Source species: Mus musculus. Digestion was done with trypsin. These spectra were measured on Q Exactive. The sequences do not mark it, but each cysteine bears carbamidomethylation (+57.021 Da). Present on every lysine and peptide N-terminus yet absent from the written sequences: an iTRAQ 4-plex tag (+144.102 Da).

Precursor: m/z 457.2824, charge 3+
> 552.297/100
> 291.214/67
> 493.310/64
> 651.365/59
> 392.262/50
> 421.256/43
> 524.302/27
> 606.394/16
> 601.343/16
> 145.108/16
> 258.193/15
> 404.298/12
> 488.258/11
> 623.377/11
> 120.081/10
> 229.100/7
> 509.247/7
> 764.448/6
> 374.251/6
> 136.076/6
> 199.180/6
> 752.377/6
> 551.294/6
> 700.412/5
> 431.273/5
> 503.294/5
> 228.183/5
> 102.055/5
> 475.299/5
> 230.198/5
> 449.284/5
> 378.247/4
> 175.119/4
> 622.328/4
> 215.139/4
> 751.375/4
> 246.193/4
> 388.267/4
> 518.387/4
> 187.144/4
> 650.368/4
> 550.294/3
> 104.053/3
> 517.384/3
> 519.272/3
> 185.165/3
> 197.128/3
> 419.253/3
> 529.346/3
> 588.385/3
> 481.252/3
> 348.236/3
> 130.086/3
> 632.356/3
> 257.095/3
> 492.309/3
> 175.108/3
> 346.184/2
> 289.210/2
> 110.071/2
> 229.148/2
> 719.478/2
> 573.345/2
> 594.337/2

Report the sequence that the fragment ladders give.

Since the precursor at m/z 457.2824 has charge 3+, its neutral mass is 1368.825 Da.

Take water plus a proton (19.018) as the start and read the y series from the C-terminus:
y1 291.214: +272.196 = K(+144.10)
y2 392.262: +101.048 = T
y3 493.310: +101.048 = T
y4 606.394: +113.084 = L/I
y5 719.478: +113.084 = L/I
Intact peptide (MH+) less the final y ion: 650.35 = an unresolved gap

The b ladder begins at 1.007 (a proton) and is read from the N-terminus:
b1 258.193: +257.186 = L/I with the terminal +144.10
b2 421.256: +163.063 = Y
b3 552.297: +131.041 = M
b4 651.365: +99.068 = V
b5 764.448: +113.083 = L/I

Record: peptide LYMVLITTK, matched; mass 1368.829 Da, calculated. Note that the steps do not separate L from I.

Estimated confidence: very high
Ion assignments: Imm-M (104.053) | Imm-Y (136.076) | intact tag (145.108) | internal IT-CO (187.144) | internal IT-H2O (197.128) | internal IT (215.139) | a1 (230.198) | b1 (258.193) | y1 (291.214) | y2-H2O (374.251) | y2 (392.262) | b2 (421.256) | y7++ (475.299) | y3 (493.310) | a3 (524.302) | b3 (552.297) | y4-H2O (588.385) | y4 (606.394) | b4 (651.365) | y5 (719.478) | b5 (764.448)